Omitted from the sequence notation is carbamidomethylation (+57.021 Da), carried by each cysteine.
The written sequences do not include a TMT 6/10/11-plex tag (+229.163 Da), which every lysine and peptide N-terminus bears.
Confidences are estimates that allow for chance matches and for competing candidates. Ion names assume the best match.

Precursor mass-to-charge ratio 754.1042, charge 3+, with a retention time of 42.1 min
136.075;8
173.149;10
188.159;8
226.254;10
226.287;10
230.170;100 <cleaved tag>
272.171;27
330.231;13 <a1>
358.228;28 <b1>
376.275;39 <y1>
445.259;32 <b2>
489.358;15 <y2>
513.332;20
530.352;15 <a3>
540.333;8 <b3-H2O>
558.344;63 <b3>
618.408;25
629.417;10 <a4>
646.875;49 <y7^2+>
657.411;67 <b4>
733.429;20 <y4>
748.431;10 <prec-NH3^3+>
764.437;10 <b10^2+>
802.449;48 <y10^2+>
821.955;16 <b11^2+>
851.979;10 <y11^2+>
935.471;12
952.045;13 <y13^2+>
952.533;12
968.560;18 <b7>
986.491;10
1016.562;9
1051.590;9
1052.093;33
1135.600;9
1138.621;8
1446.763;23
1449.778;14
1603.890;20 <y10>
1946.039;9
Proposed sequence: QSLVPVDKSDDELK
Probability: 99%
Other contenders: nothing close
Mods: only the fixed ones
Elemental formula: C91[13C]12H173N20[15N]3O32
Theoretical neutral mass: 2259.2931 Da
Matched intensity: 69%
Backbone bonds with an ion: 9 of 13
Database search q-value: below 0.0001
Measured neutral mass: 2259.291 Da

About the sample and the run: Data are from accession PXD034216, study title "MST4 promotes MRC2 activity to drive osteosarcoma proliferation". The sample under study is from Homo sapiens. Proteins were digested with trypsin. Fragmentation by HCD; spectra measured on Orbitrap Fusion.